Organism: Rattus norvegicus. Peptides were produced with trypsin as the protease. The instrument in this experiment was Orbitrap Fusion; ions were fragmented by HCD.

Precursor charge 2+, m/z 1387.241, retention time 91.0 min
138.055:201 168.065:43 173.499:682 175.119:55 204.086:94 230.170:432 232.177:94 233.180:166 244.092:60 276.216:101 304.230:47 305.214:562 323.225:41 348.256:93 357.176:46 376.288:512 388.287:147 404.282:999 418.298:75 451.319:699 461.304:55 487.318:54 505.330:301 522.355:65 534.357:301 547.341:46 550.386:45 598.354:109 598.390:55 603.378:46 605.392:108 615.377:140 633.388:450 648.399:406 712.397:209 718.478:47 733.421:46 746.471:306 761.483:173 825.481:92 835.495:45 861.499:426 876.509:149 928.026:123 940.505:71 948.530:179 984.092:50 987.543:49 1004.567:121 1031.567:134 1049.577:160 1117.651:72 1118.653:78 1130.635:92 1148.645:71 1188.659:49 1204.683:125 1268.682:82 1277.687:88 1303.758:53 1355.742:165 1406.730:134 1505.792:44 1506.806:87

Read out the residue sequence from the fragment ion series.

Since the precursor at m/z 1387.241 has charge 2+, its neutral mass is 2772.467 Da.

Stepping through the y ions from the C-terminus, beginning from water plus a proton (19.018):
y1 451.319: +432.301 = K(+304.21)
y2 598.354: +147.035 = M(+15.99)
y3 712.397: +114.043 = N
y4 825.481: +113.084 = L/I
y5 940.505: +115.024 = D
y? 1268.682: +328.177 = a gap, not read here
Delta (MH+ - last y): 1504.79 = a gap, not read here

With a proton (1.007) as the starting point, the b ladder from the N-terminus reads:
b1 404.282: +403.275 = V with the terminal +304.21
b2 505.330: +101.048 = T
b3 633.388: +128.058 = Q
b4 746.471: +113.083 = L/I
b5 861.499: +115.028 = D
b6 948.530: +87.031 = S
b7 1049.577: +101.047 = T
b8 1148.645: +99.068 = V
b9 1277.687: +129.042 = E
b10 1406.730: +129.043 = E
b11 1505.792: +99.062 = V

Combined: (+304.21)-VTQLDSTVEEV<328.177>DLNM(+15.99)K(+304.21). These steps give only the mass of each gap. L = Leu or Ile.

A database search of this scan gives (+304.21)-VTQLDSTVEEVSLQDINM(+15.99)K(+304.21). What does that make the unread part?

328.177 Da is SLQ, whose residues add up to 328.175.
The peptide's calculated mass is 2772.471 Da.

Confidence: 99%
Fragment ions:
  451.319 y1
  598.354 y2
  712.397 y3
  825.481 y4
  940.505 y5
  1268.682 y8
  404.282 b1
  505.330 b2
  633.388 b3
  746.471 b4
  861.499 b5
  948.530 b6
  1049.577 b7
  1148.645 b8
  1277.687 b9
  1406.730 b10
  1505.792 b11
  534.357 y2-CH4SO
  648.399 y3-CH4SO
  761.483 y4-CH4SO
  876.509 y5-CH4SO
  1004.567 y6-CH4SO
  1117.651 y7-CH4SO
  1204.683 y8-CH4SO
  1303.758 y9-CH4SO
  487.318 b2-H2O
  615.377 b3-H2O
  1031.567 b7-H2O
  1130.635 b8-H2O
  376.288 a1
  605.392 a3
  718.478 a4
  244.092 int QD
  357.176 int QLD
  305.214 cleaved tag
  1118.653 y7-CH4SO isotope